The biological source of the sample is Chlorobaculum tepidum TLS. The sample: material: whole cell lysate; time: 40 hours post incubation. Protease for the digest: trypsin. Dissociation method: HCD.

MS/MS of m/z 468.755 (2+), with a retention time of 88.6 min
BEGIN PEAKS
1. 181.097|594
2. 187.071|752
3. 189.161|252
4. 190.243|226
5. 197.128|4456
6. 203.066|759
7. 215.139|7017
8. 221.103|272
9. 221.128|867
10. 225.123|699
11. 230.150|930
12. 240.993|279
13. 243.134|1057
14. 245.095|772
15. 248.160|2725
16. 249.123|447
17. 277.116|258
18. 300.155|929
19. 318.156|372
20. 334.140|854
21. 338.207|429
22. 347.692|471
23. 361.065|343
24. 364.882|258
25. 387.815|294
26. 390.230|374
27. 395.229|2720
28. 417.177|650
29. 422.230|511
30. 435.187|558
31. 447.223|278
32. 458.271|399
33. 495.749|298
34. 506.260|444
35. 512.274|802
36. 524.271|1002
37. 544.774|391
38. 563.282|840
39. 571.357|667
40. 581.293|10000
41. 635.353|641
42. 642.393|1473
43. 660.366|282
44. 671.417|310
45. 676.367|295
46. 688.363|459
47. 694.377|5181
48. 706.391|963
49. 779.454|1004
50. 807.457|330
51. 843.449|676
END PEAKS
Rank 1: EIIGEFTK
How sure: 0.99
PTMs: none; Intensity explained: 68%; Backbone bonds with an ion: 6 of 7; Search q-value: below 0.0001; Source protein: Aldehyde dehydrogenase family protein (CT1573, Q8KC53); Protein positions: 276-283; Neutral mass: 935.495 Da; Order not shown by the fragments: T7-K8
Peak assignments: 248.16 (y2 +TK); 395.23 (y3 +F); 524.27 (y4 +E); 581.29 (y5 +G); 694.38 (y6 +I); 347.69 (y6 2+); 807.46 (y7 +I); 243.13 (b2 +EI); 230.15 (y2-H2O); 506.26 (y4-H2O); 563.28 (y5-H2O); 676.37 (y6-H2O); 225.12 (b2-H2O); 338.21 (b3-H2O); 215.14 (a2); 187.07 (internal-GE); 221.13 (internal-FT-CO); 249.12 (internal-FT); 277.12 (internal-EF); 300.16 (internal-IGE); 334.14 (internal-GEF); 435.19 (internal-GEFT); 447.22 (internal-IGEF)